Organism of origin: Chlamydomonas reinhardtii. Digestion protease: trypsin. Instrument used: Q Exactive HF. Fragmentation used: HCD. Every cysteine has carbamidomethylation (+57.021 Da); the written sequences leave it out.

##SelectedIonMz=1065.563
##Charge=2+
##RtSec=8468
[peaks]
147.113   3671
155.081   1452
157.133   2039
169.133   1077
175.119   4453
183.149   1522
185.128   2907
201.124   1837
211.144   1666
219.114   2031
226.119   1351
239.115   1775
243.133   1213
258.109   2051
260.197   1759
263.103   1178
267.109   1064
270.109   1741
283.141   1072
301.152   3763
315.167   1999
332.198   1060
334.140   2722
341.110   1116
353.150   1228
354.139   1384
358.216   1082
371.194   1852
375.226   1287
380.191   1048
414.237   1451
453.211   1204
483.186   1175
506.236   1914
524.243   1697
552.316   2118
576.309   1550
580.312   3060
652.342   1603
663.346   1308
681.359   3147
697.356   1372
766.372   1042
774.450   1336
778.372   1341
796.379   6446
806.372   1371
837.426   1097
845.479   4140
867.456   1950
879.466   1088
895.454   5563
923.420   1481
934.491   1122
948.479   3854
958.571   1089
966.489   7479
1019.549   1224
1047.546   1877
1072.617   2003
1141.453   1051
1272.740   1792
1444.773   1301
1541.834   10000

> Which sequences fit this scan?
LAADFAPGDTVNIASGQTLLR [very high]

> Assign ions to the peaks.
175.119 -> y1; 774.450 -> y7; 845.479 -> y8; 958.571 -> y9; 1072.617 -> y10; 1272.740 -> y12; 1444.773 -> y14; 1541.834 -> y15; 185.128 -> b2; 371.194 -> b4; 157.133 -> a2; 226.119 -> internal APG; 258.109 -> internal AAD; 270.109 -> internal PGD; 315.167 -> internal TVN; 334.140 -> internal ADF

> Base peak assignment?
Peak at m/z 1541.834, assigned y15: the last 15 residues (PGDTVNIASGQTLLR), charge 1+.

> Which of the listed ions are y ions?
y1, y7, y8, y9, y10, y12, y14 and y15.